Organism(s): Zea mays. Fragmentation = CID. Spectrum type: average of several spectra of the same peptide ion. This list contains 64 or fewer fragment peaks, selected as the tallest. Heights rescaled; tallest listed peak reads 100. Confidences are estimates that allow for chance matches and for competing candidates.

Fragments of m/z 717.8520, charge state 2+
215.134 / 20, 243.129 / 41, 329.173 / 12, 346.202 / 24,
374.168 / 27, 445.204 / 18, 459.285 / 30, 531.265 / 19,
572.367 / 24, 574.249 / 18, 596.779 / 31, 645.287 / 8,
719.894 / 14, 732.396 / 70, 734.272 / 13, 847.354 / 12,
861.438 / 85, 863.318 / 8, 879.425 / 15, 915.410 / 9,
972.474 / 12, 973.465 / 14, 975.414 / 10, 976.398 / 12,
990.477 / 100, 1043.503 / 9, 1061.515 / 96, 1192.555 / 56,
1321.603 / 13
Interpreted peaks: y3 +QAK at 346.202, y4 +L at 459.285, y5 +L at 572.367, y6 +C(cam) at 732.396, y7 +E at 861.438, y8 +E at 990.477, y9 +A at 1061.515, y9 2+ at 531.265, y10 +M at 1192.555, y10 2+ at 596.779, y11 +E at 1321.603, b2 +LE at 243.129, b3 +M at 374.168, b4 +A at 445.204, b5 +E at 574.249, b7 +EC(cam) at 863.318, b8 +L at 976.398, y3-NH3 at 329.173, y8-H2O at 972.474, y9-H2O at 1043.503, a2 at 215.134, y8-H2O isotope at 973.465
Proposed sequence: LEMAEEC(cam)LLQAK (99%)
Formula: C60H103N15O21S2 | Matched intensity: 90% | Backbone bonds with an ion: 9 of 11 | Order taken from the database: Q10-K12